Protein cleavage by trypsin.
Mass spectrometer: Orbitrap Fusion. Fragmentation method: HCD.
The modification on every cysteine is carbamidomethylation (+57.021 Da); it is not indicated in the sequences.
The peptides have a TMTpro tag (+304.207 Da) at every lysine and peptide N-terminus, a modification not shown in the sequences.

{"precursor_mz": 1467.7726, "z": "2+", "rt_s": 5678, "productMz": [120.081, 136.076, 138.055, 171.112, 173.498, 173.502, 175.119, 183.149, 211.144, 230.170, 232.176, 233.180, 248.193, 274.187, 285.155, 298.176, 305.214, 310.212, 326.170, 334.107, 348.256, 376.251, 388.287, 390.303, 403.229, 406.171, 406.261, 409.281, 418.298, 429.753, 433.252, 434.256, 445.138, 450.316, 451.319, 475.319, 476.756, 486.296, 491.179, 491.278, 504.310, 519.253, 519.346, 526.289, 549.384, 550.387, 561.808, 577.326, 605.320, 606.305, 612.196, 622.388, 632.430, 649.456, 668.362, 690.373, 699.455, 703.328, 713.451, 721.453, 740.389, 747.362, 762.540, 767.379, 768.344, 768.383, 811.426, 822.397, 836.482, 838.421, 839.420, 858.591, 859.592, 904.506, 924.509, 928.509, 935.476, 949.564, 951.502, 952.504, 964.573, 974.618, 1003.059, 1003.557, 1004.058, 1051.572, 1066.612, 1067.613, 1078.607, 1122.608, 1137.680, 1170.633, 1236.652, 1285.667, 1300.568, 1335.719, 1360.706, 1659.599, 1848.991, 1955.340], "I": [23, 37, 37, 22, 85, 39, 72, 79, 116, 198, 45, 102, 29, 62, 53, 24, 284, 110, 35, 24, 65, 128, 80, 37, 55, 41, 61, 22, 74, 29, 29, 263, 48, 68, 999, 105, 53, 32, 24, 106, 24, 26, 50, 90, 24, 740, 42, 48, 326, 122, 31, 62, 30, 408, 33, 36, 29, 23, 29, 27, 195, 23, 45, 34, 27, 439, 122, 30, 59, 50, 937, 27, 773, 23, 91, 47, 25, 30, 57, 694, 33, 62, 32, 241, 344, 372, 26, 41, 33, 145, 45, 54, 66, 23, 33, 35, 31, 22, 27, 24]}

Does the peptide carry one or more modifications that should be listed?
No modification to report.

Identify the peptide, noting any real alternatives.
EGNYAIVANVESMDYDPLVVK (confidence 0.99)

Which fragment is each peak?
y1 (451.32), y2 (550.39), y3 (649.46), y4 (762.54), y5 (859.59), y6 (974.62), y7 (1137.68), b1 (434.26), b2 (491.28), b3 (605.32), b4 (768.38), b5 (839.42), b6 (952.50), b7 (1051.57), b8 (1122.61), b9 (1236.65), b10 (1335.72), y3-NH3 (632.43), b5-NH3 (822.40), b6-NH3 (935.48), a1 (406.26), a3 (577.33), a4 (740.39), a5 (811.43), a6 (924.51), int. VA (171.11), int. PL-CO (183.15), int. PL (211.14), int. VAN (285.16), int. PLV (310.21), int. DPL (326.17), int. SMD (334.11), int. GNYA (406.17), int. PLVV (409.28), int. DYDP (491.18), immonium Y (136.08), tag ion (305.21)

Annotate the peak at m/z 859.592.
The peak at m/z 859.592 belongs to y5, i.e. the last 5 residues (PLVVK), charge 1+.

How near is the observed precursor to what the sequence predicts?
By calculation the m/z is 1467.7744, which means an error of -1.2 ppm.